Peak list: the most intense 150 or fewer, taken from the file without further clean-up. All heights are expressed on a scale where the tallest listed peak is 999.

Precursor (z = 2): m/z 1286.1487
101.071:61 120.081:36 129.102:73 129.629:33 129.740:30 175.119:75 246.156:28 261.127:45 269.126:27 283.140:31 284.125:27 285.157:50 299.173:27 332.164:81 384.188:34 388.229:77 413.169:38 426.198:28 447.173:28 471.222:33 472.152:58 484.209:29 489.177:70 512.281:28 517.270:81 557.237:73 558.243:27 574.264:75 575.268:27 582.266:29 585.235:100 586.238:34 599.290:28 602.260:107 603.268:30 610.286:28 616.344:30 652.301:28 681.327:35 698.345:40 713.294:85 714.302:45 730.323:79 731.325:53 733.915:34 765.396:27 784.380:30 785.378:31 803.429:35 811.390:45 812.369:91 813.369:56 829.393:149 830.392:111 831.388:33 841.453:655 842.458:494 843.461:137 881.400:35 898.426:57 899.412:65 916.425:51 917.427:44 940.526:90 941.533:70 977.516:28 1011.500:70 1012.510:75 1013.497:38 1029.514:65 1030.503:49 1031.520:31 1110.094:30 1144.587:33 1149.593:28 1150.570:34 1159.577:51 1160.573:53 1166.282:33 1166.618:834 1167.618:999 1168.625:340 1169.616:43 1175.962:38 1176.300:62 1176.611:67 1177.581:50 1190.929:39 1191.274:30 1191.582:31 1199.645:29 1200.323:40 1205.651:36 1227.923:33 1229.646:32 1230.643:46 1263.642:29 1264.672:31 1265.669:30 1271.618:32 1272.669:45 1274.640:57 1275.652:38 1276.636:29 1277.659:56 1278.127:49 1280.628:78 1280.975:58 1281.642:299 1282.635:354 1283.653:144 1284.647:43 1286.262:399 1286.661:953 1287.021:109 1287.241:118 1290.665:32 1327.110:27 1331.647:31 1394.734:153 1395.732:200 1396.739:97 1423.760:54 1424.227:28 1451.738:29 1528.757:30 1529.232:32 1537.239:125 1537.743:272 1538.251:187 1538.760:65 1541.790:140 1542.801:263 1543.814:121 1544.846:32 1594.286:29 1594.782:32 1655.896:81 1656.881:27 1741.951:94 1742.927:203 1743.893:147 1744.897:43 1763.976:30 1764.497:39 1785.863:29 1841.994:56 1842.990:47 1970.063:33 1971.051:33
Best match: unidentified
Precursor neutral mass: 2570.283 Da

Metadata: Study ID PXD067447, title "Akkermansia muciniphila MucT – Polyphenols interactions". Organism: Akkermansia muciniphila ATCC BAA-835. Conditions of this sample: strain: MucT (ATCC BAA-835); material: cells; medium: basal medium; treatment: vehicle control; time: 21 h. Proteolysis was carried out with trypsin. Note that the data were acquired on Orbitrap Exploris 480 with HCD fragmentation.